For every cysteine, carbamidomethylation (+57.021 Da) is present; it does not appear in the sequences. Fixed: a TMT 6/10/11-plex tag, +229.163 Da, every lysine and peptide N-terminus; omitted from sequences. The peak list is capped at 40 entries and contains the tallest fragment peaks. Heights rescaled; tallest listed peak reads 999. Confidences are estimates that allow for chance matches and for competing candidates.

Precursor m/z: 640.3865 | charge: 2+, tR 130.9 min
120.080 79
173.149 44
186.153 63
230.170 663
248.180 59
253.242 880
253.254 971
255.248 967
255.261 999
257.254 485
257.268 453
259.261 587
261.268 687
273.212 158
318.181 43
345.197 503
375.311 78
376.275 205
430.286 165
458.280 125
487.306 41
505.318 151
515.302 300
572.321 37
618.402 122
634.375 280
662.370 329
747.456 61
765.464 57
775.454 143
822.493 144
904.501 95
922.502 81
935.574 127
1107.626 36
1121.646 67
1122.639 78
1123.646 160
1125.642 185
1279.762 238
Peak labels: 120.080 = F immonium; 230.170 = tag ion; 318.181 = int. LGF; 345.197 = b(1); 376.275 = y(1); 430.286 = a(2); 458.280 = b(2); 487.306 = a(3); 505.318 = y(2); 515.302 = b(3); 618.402 = y(3); 634.375 = a(4); 662.370 = b(4); 747.456 = y(4)-H2O; 765.464 = y(4); 775.454 = b(5); 822.493 = y(5); 904.501 = b(6); 935.574 = y(6); 1279.762 = p
Top candidate: DLGFLEK - 99%
Calculated monoisotopic mass: 1278.7589 Da; Share of listed intensity explained: 35%; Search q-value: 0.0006; Taxon: Mytilus galloprovincialis; Precursor neutral mass: 1278.758 Da

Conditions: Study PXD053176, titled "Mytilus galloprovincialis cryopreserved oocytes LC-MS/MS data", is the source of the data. The sample was prepared from Mytilus galloprovincialis. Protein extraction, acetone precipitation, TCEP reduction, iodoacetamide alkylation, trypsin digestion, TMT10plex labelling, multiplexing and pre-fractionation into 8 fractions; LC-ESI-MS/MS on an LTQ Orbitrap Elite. Sample conditions: material: oocytes; multiplexed conditions: seawater control, DMSO 1.5 M, ethylene glycol 1.5 M, each cryoprotectant with flash freezing or monitored slow freezing; fraction: 5. Proteins were subjected to digestion with trypsin. The instrument in this experiment was LTQ Orbitrap Elite.